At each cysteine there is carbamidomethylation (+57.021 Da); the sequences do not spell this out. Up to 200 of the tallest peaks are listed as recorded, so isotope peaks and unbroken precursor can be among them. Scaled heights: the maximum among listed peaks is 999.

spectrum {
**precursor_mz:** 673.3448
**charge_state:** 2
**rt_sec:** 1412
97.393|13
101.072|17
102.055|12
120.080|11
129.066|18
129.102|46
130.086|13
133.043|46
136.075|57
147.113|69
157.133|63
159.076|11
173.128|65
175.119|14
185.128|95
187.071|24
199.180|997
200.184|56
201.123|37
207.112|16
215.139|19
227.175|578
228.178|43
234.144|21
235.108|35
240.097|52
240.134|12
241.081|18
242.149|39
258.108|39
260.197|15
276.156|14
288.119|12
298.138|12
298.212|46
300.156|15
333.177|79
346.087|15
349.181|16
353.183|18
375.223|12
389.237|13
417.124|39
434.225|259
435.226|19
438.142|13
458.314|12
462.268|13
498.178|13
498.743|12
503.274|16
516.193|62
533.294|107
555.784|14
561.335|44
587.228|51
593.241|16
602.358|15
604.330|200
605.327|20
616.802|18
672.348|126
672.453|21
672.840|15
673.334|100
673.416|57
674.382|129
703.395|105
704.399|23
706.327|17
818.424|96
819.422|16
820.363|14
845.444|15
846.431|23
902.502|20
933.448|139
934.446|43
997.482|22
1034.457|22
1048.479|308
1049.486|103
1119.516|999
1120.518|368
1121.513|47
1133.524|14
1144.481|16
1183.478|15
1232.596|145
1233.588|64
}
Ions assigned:
102.055  E immonium
129.102  y1-H2O
130.086  y1-NH3
147.113  y1
157.133  internal LA-CO
159.076  internal TG
173.128  internal VT-CO
185.128  internal LA
187.071  internal AD
199.180  a2
200.184  a2 isotope
201.123  internal VT
227.175  b2
228.178  b2 isotope
276.156  y2
288.119  internal TGE
298.212  b3
300.156  internal LAD
333.177  y3
346.087  internal DDD
417.124  internal ADDD
434.225  y4
435.226  y4 isotope
533.294  y5
604.330  y6
616.802  y12++
703.395  y7
704.399  y7 isotope
818.424  y8
819.422  y8 isotope
933.448  y9
934.446  y9 isotope
1048.479  y10
1049.486  y10 isotope
1119.516  y11
1120.518  y11 isotope
1121.513  y11 2nd isotope
1232.596  y12
Candidate: ILADDDVAVTGEK [secure]
Modified residues: none; Chemical formula: C57H96N14O23; Calculated monoisotopic mass: 1344.6773 Da; Precursor error: -1.7 ppm; Backbone bonds with an ion: 12 of 12; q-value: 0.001; Protein match: Large ribosomal subunit protein P1 (NEZAVI_LOCUS7586, A0A9P0MP78); Position in protein: 14-26; Neutral mass: 1344.675 Da; Peptide ends: one end was not made by the enzyme; Stretches of unproven order: none

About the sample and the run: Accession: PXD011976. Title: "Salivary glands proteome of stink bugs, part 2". Source organism: Nezara viridula. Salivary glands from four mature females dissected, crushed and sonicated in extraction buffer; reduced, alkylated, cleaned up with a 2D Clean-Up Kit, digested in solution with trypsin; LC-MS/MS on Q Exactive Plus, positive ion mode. Recorded for this sample: material: salivary glands; sex and stage: mature female; extract: soluble protein extract, trypsin digest. The protease here was trypsin. Measured on Q Exactive Plus.